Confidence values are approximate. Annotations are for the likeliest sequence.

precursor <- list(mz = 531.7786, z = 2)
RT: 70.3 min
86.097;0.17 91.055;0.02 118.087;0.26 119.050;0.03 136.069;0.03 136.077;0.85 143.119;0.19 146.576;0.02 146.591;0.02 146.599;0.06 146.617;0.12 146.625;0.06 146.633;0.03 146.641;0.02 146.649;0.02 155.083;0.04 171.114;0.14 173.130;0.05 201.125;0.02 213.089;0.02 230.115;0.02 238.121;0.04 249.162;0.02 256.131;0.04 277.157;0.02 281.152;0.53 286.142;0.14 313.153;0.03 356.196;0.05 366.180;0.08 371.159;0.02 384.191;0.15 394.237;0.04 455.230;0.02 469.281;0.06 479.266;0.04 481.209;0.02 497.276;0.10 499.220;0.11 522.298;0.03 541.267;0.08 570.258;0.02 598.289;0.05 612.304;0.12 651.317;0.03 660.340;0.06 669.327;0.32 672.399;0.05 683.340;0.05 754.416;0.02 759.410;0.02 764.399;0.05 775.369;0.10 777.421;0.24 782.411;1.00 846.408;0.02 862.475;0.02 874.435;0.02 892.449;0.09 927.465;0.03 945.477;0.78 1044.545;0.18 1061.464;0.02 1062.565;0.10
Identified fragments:
mz,ion
118.087,y1 +V
281.152,y2 +Y
394.237,y3 +I
522.298,y5 +GA
777.421,y8 +PGT
892.449,y9 +D
171.114,b2 +AV
286.142,b3 +D
541.267,b6 +PGT
598.289,b7 +G
669.327,b8 +A
782.411,b9 +I
945.477,b10 +Y
759.410,y8-H2O
874.435,y9-H2O
651.317,b8-H2O
764.399,b9-H2O
927.465,b10-H2O
143.119,a2
754.416,a9
155.083,internal-PG
213.089,internal-DP
230.115,internal-TGA
238.121,internal-PGT-H2O
249.162,internal-IY-CO
256.131,internal-PGT
277.157,internal-IY
313.153,internal-PGTG
371.159,internal-DPGT
384.191,internal-PGTGA
497.276,internal-PGTGAI
86.097,imm(L/I)
136.077,imm(Y)
Call: AVDPGTGAIYV (near certain)
PTMs: none
Molecular formula: C48H75N11O16
Precursor mass error: +3.1 ppm
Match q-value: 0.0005
Source protein: Peptidyl-glycine alpha-amidating monooxygenase (PAM, P19021)
Protein positions: 637-647
Taxon: Homo sapiens
Precursor neutral mass: 1061.543 Da

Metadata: In terms of species, the sample is from Homo sapiens. Sample details: run type: fraction series; strain: SK-N-MC expressing HLA-A*02:01; material: cells; health: Ewing sarcoma; treatment: untreated; extract: HLA class I peptides (bb7.2 immunoprecipitation); fraction: 8. A protease was not used on the sample before the peptides were measured. Run on Orbitrap Fusion.